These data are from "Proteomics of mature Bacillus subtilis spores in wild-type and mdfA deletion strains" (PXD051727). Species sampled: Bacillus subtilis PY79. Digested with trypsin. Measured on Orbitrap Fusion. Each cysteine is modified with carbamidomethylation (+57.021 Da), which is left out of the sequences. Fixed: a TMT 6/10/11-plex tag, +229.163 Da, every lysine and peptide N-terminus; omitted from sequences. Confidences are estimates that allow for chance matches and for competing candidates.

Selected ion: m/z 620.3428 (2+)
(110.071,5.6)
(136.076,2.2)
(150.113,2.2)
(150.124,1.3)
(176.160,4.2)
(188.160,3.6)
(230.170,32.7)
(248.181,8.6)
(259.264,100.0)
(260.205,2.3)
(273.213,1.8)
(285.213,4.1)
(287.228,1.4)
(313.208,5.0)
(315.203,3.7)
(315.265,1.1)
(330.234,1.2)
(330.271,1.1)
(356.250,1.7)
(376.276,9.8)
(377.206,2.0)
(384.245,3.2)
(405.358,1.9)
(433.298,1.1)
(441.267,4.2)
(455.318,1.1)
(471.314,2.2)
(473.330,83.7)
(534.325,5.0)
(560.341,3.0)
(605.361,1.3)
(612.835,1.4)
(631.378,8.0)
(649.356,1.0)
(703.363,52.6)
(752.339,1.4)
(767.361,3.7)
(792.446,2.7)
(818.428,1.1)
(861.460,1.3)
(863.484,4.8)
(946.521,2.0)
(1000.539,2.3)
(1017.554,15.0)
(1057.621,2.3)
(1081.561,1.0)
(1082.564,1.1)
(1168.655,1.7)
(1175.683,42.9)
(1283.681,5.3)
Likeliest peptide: M(+15.99)AGFDPK
Reliability: 0.99
Calculated mass: 1238.6735 Da
Error: -2.0 ppm
Intensity explained: 44%
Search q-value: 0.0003
Source protein: Phenylalanine--tRNA ligase alpha subunit (pheS, P17921)
Location: 297-303
Protein's organism: Bacillus subtilis
Residues whose order the peaks leave open: G3-D5
Marked peaks: y1 (376.276); y2 (473.330); y5 (792.446); y6 (863.484); b1 (377.206); b5 (767.361); y2-H2O (455.318); b2-CH4SO (384.245); b3-CH4SO (441.267); b5-CH4SO (703.363); whole tag (230.170)